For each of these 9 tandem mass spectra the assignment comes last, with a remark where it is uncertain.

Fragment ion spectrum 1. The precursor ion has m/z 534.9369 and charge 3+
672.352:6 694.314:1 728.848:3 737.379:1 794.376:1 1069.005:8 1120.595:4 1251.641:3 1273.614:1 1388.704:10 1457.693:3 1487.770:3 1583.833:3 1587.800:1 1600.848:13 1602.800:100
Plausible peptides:
1. DVHMPK[+86.0368]HPELADK (very likely)
PTMs: hydroxyisobutyrylation on K6 | Calculated mass: 1601.7872 Da | Error: +1.1 ppm | Explained intensity: 80%
Explained peaks: y6 (672.352); b12 2+ (728.848); b6 (794.376); y9 (1120.595); y10 (1251.641); y11 (1388.704); y12 (1487.770); precursor (1602.800)

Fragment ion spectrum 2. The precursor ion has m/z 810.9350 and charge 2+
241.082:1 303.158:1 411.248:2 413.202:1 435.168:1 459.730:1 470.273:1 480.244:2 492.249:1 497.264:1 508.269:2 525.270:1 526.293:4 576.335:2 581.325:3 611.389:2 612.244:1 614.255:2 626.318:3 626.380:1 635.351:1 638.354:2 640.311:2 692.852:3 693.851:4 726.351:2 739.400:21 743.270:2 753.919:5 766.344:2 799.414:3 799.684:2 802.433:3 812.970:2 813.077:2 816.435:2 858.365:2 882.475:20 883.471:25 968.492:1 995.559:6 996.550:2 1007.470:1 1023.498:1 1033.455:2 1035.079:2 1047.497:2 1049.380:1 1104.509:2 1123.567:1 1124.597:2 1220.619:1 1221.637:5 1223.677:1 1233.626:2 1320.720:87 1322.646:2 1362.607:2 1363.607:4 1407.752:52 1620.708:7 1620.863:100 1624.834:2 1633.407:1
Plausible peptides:
1. NVSPVELPFGGYKK[+86.0368] (likely)
2. NVSPVELPFGGYK[+86.0368]K (long shot)
From protein: 4-trimethylaminobutyraldehyde dehydrogenase (Aldh9a1, Q9JLJ2)
Explained peaks for the leading candidate: int(SPVE) (413.202); b5-NH3 (480.244); b5 (497.264); y4 (581.325); b6 (626.318); y5 (638.354); b7 (739.400); y13 2+ (753.919); precursor-NH3 2+ (802.433); y7 (882.475); y8 (995.559); b10-NH3 (1023.498); y9 (1124.597); y10 (1223.677); y11 (1320.720); y12 (1407.752); precursor (1620.863)

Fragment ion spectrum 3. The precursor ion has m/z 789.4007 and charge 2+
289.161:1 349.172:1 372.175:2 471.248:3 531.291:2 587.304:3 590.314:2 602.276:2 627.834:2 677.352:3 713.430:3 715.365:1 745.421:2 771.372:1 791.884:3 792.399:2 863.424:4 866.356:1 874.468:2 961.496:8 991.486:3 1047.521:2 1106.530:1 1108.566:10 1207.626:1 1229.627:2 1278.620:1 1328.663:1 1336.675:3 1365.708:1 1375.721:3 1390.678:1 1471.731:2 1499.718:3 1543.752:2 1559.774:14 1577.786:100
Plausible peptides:
1. DSLGK[+86.0368]QWSQLSDK (toss-up)
Explained peaks: y3 (349.172); b5 (587.304); y5 (590.314); y6 (677.352); b6 (715.365); y7 (863.424); y8 (991.486); b10 (1229.627); y11 (1375.721); precursor (1577.786)

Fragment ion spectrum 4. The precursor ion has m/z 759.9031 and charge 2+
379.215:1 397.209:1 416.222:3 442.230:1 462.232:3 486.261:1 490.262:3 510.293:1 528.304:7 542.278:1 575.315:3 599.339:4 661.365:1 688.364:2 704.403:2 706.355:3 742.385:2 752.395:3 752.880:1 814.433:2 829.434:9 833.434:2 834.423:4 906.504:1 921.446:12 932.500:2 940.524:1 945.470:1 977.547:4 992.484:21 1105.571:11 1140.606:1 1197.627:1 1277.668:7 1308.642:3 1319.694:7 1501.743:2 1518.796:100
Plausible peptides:
1. LQHYAK[+86.0368]IAADFR (toss-up)
Explained peaks: b3 (379.215); b4 (542.278); y7 (906.504); b7 (940.524); y8 (977.547); y9 (1140.606); b10 (1197.627); y10 (1277.668)

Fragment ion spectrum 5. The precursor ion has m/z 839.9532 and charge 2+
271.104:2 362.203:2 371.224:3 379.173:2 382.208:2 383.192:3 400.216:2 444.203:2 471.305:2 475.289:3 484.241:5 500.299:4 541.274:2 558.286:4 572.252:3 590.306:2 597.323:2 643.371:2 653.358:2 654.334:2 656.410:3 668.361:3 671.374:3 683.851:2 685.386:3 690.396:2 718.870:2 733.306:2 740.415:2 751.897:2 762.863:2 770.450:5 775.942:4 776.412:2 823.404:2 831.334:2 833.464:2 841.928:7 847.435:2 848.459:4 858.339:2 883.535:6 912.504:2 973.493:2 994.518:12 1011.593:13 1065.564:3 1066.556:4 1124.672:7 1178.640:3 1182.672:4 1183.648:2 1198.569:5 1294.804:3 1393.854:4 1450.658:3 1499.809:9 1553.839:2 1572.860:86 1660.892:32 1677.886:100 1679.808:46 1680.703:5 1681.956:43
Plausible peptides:
1. QGK[+86.0368]TLAFASVDLTNK (long shot)
Explained peaks: y3 (362.203); b3-H2O (382.208); b3-NH3 (383.192); b3 (400.216); y4 (475.289); b4-NH3 (484.241); y5 (590.306); b5-NH3 (597.323); b6-NH3 (668.361); y6-H2O (671.374); b6 (685.386); y7 (776.412); y8 (847.435); b9-NH3 (973.493); y9 (994.518); y10 (1065.564); y11 (1178.640)

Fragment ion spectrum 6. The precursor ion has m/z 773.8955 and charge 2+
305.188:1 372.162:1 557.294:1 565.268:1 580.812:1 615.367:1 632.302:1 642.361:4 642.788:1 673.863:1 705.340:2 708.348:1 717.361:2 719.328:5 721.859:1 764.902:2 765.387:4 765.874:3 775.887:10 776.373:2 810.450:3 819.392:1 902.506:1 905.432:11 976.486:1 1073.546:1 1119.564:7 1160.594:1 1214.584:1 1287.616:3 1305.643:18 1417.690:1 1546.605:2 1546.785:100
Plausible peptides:
1. LQWK[+86.0368]SVSAEQER (very likely)
PTMs: hydroxyisobutyrylation on K4 | Calculated mass: 1545.7787 Da | Error: -1.5 ppm | Explained intensity: 78% | From protein: TBC1 domain family member 17 (Tbc1d17, Q8BYH7)
Explained peaks: y5 (632.302); b4 (642.361); y11-H2O 2+ (708.348); y11 2+ (717.361); y6 (719.328); precursor-NH3 2+ (765.387); b6-H2O (810.450); y8 (905.432); y9 (1119.564); y10 (1305.643); precursor (1546.785)

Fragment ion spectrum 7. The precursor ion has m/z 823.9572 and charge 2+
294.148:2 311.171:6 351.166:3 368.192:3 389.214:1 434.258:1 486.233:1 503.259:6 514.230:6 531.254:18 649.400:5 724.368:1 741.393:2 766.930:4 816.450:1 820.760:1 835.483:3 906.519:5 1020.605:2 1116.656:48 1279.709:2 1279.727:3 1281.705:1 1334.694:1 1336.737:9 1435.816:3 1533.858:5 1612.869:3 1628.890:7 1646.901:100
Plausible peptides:
1. NPVGYPLAWK[+86.0368]FLR (very likely)
PTMs: hydroxyisobutyrylation on K10 | Calculated mass: 1645.8980 Da | Error: +1.1 ppm | Explained intensity: 89% | From protein: Endoplasmic reticulum aminopeptidase 1 (Erap1, Q9EQH2)
Explained peaks: b3-NH3 (294.148); b3 (311.171); b4-NH3 (351.166); b4 (368.192); a5 (503.259); b5-NH3 (514.230); b5 (531.254); y4 (649.400); b7-NH3 (724.368); b7 (741.393); y12 2+ (766.930); y5 (835.483); y6 (906.519); y8 (1116.656); y9 (1279.727); y10 (1336.737); y11 (1435.816); precursor (1646.901)

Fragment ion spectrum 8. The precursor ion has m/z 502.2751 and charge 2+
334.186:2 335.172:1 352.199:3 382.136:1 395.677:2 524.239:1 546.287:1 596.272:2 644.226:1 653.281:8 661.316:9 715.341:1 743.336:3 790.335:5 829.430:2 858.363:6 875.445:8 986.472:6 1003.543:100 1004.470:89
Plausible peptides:
1. K[+86.0368]KDELER (long shot)
2. KK[+86.0368]DELER (long shot)
Explained peaks for the leading candidate: y4 (546.287); y5 (661.316); b6 (829.430); precursor (1003.543)

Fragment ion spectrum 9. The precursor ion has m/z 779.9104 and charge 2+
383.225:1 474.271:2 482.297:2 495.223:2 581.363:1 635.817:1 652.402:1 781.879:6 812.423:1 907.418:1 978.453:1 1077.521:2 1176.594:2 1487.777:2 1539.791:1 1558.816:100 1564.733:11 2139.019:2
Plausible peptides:
1. APK[+86.0368]VVAAC[+57.0215]AMPVMK (toss-up)
Explained peaks: b3 (383.225); y4 (474.271); b4 (482.297); b5 (581.363); b6 (652.402); y8 (907.418); y9 (978.453); y10 (1077.521); y11 (1176.594); y13 (1487.777); precursor (1558.816)

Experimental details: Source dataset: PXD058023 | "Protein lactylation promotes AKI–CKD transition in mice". This one is from Mus musculus. The proteins had been digested by trypsin. Measured on timsTOF Pro. Fragment peaks have been charge-reduced to 1+ wherever their charge could be determined.